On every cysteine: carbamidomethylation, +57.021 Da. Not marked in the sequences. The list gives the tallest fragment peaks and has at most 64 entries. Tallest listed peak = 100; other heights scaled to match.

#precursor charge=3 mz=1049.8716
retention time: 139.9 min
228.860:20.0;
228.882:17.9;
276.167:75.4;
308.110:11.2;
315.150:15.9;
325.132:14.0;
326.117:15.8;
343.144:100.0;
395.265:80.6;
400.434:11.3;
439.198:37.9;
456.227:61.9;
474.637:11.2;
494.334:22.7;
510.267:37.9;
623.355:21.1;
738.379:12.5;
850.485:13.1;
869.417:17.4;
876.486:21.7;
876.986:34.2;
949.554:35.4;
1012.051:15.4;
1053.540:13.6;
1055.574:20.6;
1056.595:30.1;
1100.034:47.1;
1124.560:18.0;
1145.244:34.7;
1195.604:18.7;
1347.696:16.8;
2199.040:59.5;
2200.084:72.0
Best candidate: NPMLPLIAVPTTAGTGSETTAAAIMDLPEHK 0.90
Theoretical neutral mass: 3146.5992 Da | Error: -2.0 ppm | Explained intensity: 55% | Bonds covered: 10 of 30 | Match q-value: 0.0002 | Organism: Caenorhabditis elegans
Assignments: y4 = 510.267; y5 = 623.355; y6 = 738.379; y7 = 869.417; y9 = 1053.540; y11 = 1195.604; y22²⁺ = 1100.034; b3 = 343.144; b4 = 456.227; b8 = 850.485; b9 = 949.554; b3-H2O = 325.132; b3-NH3 = 326.117; b4-NH3 = 439.198; a3 = 315.150; internal-PLIA = 395.265; internal-PLIAV = 494.334

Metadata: Material from Caenorhabditis elegans was analysed. Conditions of this sample: material: whole animals, neuronal proteins labelled by TurboID; genotype: pkc-1(nj3) loss of function; pan-neuronal TurboID; time: young adult; extract: streptavidin-enriched proteins, total peptides. Protein digestion was performed with trypsin. Fragmentation: HCD; instrument: Q Exactive HF.